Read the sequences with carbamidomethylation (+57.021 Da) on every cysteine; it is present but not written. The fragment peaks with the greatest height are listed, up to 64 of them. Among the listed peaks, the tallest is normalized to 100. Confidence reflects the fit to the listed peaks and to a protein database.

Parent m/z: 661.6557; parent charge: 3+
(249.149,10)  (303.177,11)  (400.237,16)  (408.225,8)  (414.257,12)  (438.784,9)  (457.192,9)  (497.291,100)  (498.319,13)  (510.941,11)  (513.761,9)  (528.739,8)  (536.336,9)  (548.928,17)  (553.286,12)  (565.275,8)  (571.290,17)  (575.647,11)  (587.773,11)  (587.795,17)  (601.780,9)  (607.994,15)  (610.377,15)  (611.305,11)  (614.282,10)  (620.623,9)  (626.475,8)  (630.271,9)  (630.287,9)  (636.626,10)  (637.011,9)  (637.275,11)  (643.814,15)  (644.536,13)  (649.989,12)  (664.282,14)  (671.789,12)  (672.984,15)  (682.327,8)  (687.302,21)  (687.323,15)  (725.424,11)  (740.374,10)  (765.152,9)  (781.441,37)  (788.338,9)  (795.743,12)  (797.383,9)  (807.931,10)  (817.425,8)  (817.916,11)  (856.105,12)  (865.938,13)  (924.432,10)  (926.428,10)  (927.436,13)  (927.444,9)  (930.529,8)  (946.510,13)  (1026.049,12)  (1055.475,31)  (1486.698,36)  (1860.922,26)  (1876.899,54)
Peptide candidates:
  EGLRDPEEEFGNLPPGAR	0.99
Mods: none
Precursor mass error: -2.1 ppm
Explained intensity: 37%
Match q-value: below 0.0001
Order not shown by the fragments: G2-D5, P6-E7, G16-R18
Labelled peaks:
(249.149,10)[y5++]  (303.177,11)[y3+]  (400.237,16)[y4+]  (408.225,8)[unknown]  (414.257,12)[unknown]  (438.784,9)[unknown]  (457.192,9)[unknown]  (497.291,100)[y5+]  (498.319,13)[unknown]  (510.941,11)[unknown]  (513.761,9)[unknown]  (528.739,8)[unknown]  (536.336,9)[unknown]  (548.928,17)[unknown]  (553.286,12)[b5-H2O+]  (565.275,8)[unknown]  (571.290,17)[b5+]  (575.647,11)[unknown]  (587.773,11)[unknown]  (587.795,17)[unknown]  (601.780,9)[b10++]  (607.994,15)[unknown]  (610.377,15)[y6+]  (611.305,11)[unknown]  (614.282,10)[unknown]  (620.623,9)[unknown]  (626.475,8)[unknown]  (630.271,9)[unknown]  (630.287,9)[b11++]  (636.626,10)[unknown]  (637.011,9)[unknown]  (637.275,11)[unknown]  (643.814,15)[unknown]  (644.536,13)[unknown]  (649.989,12)[unknown]  (664.282,14)[unknown]  (671.789,12)[unknown]  (672.984,15)[unknown]  (682.327,8)[unknown]  (687.302,21)[b12++]  (687.323,15)[unknown]  (725.424,11)[unknown]  (740.374,10)[unknown]  (765.152,9)[unknown]  (781.441,37)[y8+]  (788.338,9)[unknown]  (795.743,12)[unknown]  (797.383,9)[b7+]  (807.931,10)[unknown]  (817.425,8)[unknown]  (817.916,11)[unknown]  (856.105,12)[unknown]  (865.938,13)[unknown]  (924.432,10)[unknown]  (926.428,10)[b8+]  (927.436,13)[unknown]  (927.444,9)[y17++]  (930.529,8)[unknown]  (946.510,13)[unknown]  (1026.049,12)[unknown]  (1055.475,31)[b9+]  (1486.698,36)[b13+]  (1860.922,26)[unknown]  (1876.899,54)[unknown]

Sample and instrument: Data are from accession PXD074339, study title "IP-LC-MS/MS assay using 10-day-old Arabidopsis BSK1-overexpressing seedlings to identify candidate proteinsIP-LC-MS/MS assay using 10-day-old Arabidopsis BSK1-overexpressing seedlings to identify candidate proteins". The sample analysed here came from Arabidopsis thaliana. Digestion enzyme: trypsin. Precursors were fragmented using CID; instrument: timsTOF Pro.